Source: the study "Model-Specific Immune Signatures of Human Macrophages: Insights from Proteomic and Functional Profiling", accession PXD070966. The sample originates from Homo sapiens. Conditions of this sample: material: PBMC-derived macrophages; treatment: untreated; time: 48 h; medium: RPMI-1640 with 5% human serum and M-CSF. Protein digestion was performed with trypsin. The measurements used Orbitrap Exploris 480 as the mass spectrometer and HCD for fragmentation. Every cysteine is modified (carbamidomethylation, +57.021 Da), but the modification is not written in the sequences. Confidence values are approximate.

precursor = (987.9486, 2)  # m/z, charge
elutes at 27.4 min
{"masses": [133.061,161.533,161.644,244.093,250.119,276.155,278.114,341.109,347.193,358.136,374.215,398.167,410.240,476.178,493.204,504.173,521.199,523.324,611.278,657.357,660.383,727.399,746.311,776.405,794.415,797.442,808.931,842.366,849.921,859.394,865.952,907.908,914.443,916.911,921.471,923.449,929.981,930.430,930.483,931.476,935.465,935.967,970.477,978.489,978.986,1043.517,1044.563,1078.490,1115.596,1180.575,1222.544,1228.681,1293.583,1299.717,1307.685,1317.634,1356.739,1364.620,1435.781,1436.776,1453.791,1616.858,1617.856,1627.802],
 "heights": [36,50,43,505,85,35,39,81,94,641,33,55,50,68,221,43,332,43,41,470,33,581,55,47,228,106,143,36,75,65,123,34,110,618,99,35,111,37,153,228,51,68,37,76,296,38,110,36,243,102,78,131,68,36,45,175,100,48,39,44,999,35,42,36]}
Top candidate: AAPGAGDAAAGSGAEFAGGDGAAR (good)
Mods: none
Precursor error: -0.0 ppm
Matched intensity: 11%
Bond coverage: 6 of 23
Source protein: Long-chain fatty acid transport protein 3 (SLC27A3, Q5K4L6)
Measured neutral mass: 1973.883 Da
Order taken from the database: P3-A8, G11-S12, G13-D20, G21-R24
Annotated peaks: 374.215 [y4], 611.278 [b8], 907.908 [y22-18^2+], 916.911 [y22^2+], 1078.490 [y12], 1222.544 [y14], 1293.583 [y15], 1364.620 [y16]
Looks chimeric with: DQNYPGAIAIHHPNVAEK, charge 2, m/z 987.50; its peaks: 244.093 [b2], 276.155 [y2], 347.193 [y3], 358.136 [b3], 521.199 [b4], 657.357 [y6], 746.311 [b7], 794.415 [y7], 859.394 [b8], 930.430 [b9], 931.476 [y8], 1043.517 [b10], 1044.563 [y9], 1115.596 [y10], 1180.575 [b11], 1228.681 [y11], 1299.717 [y12], 1317.634 [b12], 1356.739 [y13], 1453.791 [y14], 1616.858 [y15], 1627.802 [b15]